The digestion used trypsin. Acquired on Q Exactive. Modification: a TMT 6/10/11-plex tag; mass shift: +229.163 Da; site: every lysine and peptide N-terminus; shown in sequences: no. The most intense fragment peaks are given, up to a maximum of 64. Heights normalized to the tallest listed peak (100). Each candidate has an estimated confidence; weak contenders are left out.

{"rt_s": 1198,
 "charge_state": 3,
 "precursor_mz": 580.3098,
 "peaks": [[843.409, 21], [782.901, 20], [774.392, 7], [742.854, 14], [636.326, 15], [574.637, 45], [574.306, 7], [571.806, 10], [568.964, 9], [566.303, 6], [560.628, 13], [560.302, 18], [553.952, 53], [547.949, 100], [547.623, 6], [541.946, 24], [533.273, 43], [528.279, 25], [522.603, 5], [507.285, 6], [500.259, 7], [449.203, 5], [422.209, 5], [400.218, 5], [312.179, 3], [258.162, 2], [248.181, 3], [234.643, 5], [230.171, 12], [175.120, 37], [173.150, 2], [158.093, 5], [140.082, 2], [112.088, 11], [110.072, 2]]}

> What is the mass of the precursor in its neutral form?
1737.908 Da, i.e. (m/z − 1.00728) × 3.

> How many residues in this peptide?
The peptide is 11 residues long.

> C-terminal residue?
Arginine, symbol R.

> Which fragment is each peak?
175.120 → y1 +R
234.643 → y3++ +HR
258.162 → b2++ +ER
507.285 → b6++
571.806 → b7++ +E
636.326 → b8++ +E
782.901 → b10++ +HR
158.093 → y1-NH3
774.392 → b10-NH3++
574.306 → precursor-H2O+++
574.637 → precursor-NH3+++
110.072 → imm(H)
112.088 → imm(R-NH3)
230.171 → cleaved tag

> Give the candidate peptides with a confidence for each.
EREQQIEEHRR (95%)

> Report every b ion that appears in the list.
b2, b6, b7, b8 and b10.

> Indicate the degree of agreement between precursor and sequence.
The expected m/z is 580.3097, making the error +0.1 ppm.